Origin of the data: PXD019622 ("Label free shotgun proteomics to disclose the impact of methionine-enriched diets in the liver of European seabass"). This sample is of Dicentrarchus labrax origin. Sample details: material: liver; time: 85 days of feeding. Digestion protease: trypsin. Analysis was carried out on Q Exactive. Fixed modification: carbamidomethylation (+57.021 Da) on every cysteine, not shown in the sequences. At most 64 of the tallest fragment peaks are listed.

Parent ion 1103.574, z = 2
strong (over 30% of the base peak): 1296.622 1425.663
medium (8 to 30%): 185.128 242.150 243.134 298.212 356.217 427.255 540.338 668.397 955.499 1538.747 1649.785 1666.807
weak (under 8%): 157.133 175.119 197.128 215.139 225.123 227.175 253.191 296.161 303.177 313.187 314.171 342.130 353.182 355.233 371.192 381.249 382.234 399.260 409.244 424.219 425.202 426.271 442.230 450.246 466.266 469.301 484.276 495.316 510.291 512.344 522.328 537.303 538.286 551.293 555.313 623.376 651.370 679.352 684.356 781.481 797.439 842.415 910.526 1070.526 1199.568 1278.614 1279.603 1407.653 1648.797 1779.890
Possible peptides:
- ALLELQLEPEDLYQTFQR - 0.99
Mods: none; Matched intensity: 87%; Backbone bonds with an ion: 16 of 17; Source protein: Elongation factor 2 (LOC127349691, A0A8C4GKB0); Observed mass: 2205.133 Da; Stretches of unproven order: A1-L2
Fragment annotation:
a2	157.13
y1	175.12
b2	185.13
internal LE-CO	215.14
internal LE-H2O	225.12
internal LL	227.18
internal LQ	242.15
internal LE	243.13
b3	298.21
y2	303.18
internal PED	342.13
internal ELQ-H2O	353.18
internal LQL	355.23
internal LLE	356.22
internal ELQ	371.19
a4	399.26
b4-H2O	409.24
b4	427.26
y3	450.25
internal LLEL	469.30
internal LELQ	484.28
a5	512.34
b5-H2O	522.33
b5	540.34
y4	551.29
b6-NH3	651.37
b6	668.40
y5	679.35
b7	781.48
y6	842.42
b8	910.53
y7	955.50
y8	1070.53
y9	1199.57
y10-H2O	1278.61
y10-NH3	1279.60
y10	1296.62
y11-H2O	1407.65
y11	1425.66
y12	1538.75
y13-H2O	1648.80
y13-NH3	1649.79
y13	1666.81
y14	1779.89